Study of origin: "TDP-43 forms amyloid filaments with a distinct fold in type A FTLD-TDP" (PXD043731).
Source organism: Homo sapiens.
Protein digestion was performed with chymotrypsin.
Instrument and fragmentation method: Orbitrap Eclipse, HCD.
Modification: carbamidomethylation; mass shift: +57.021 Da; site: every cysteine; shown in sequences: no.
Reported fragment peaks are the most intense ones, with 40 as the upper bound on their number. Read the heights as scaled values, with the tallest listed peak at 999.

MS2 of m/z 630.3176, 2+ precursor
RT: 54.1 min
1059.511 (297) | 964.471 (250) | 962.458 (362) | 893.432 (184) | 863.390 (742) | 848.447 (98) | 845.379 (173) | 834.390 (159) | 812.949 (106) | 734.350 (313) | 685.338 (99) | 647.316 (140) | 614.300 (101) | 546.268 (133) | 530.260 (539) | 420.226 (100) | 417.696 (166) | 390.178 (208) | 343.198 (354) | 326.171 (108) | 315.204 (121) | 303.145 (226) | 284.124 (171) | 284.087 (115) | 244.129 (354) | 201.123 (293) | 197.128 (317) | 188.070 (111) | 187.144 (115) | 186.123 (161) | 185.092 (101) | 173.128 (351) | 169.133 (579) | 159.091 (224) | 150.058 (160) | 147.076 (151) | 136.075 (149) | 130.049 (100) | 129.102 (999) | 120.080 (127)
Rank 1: ISPVESTGVSHF (confident, 99%)
Chemical formula: C56H86N14O19
Mass error: +1.0 ppm
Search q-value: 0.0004
From protein: sn-1-specific diacylglycerol lipase ABHD11 (ABHD11, Q8NFV4)
Protein positions: 157-168
Protein's organism: Homo sapiens
Observed mass: 1258.621 Da
Assignments: y2+ 303.15, y3+ 390.18, y5+ 546.27, y6+ 647.32, y7+ 734.35, y8+ 863.39, y9+ 962.46, y10+ 1059.51, y10++ 530.26, b2+ 201.12, y8-H2O+ 845.38, a2+ 173.13, int. PV-CO 169.13, int. SP 185.09, int. PV 197.13, int. GVS 244.13, int. PVE 326.17, Imm-F 120.08